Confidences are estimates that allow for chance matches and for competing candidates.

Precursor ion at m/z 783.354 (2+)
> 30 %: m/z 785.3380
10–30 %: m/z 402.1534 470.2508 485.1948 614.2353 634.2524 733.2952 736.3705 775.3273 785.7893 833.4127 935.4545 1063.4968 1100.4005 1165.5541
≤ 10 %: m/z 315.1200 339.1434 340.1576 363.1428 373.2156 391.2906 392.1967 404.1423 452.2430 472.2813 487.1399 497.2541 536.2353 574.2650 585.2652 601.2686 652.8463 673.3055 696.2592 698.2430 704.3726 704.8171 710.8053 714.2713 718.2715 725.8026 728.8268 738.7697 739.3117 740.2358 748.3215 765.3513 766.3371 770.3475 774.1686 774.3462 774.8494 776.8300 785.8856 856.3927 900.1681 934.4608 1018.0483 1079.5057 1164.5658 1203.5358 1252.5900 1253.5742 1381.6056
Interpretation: NAESTETESDLELK
Assignment confidence: very likely
Theoretical neutral mass: 1564.7104 Da
Backbone bonds with an ion: 6 of 13
Measured neutral mass: 1564.693 Da
Stretches of unproven order: N1-E3, S9-K14
Peak identities:
* 315.1200 = b3
* 402.1534 = b4
* 485.1948 = b5-H2O
* 574.2650 = y10-NH3^2
* 614.2353 = b6-H2O
* 704.3726 = y6
* 733.2952 = b7
* 774.3462 = precursor-H2O^2
* 774.8494 = precursor-NH3^2
* 833.4127 = y7
* 934.4608 = y8
* 1063.4968 = y9
* 1164.5658 = y10

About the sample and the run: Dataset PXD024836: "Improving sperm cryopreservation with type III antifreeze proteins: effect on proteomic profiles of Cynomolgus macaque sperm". Experimental condition: organism: Macaca fascicularis; material: sperm. Protein digestion was performed with trypsin. The measurements were made on timsTOF Pro.